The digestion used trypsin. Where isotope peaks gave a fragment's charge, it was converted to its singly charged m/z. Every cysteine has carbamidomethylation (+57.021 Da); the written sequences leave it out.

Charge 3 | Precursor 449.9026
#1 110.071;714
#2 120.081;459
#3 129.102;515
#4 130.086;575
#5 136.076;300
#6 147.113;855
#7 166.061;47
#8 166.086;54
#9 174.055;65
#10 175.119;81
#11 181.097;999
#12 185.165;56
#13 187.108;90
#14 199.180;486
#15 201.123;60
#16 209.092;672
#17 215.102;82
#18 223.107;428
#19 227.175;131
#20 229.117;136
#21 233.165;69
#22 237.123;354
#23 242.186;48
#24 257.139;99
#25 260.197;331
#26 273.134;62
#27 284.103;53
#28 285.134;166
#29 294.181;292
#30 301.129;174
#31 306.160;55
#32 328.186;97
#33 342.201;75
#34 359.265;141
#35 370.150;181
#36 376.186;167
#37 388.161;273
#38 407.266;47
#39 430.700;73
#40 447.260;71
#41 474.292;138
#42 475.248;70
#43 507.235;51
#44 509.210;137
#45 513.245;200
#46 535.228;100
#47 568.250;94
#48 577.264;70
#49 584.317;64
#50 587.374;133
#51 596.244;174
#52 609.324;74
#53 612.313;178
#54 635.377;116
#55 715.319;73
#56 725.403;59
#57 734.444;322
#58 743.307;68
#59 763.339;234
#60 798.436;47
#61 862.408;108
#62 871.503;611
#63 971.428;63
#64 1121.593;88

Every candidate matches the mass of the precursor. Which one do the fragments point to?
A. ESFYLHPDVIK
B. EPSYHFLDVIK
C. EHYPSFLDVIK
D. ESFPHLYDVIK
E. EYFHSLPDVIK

It is B, EPSYHFLDVIK. A count of matched b and y ions gives 4 for A, 8 for B, 6 for C, 4 for D and 4 for E.

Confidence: almost certain
Ions assigned: 147.113: y1; 260.197: y2; 359.265: y3; 474.292: y4; 587.374: y5; 734.444: y6; 871.503: y7; 1121.593: y9; 129.102: y1-H2O; 130.086: y1-NH3; 242.186: y2-H2O; 209.092: b2-H2O; 596.244: b5-H2O; 743.307: b6-H2O; 971.428: b8-H2O; 187.108: internal DV-CO; 201.123: internal LD-CO; 215.102: internal DV; 229.117: internal LD; 257.139: internal HF-CO; 273.134: internal YH-CO; 285.134: internal HF; 301.129: internal YH; 328.186: internal LDV; 370.150: internal SYH-H2O; 376.186: internal FLD; 388.161: internal SYH; 513.245: internal HFLD; 535.228: internal SYHF; 110.071: imm H; 120.081: imm F; 136.076: imm Y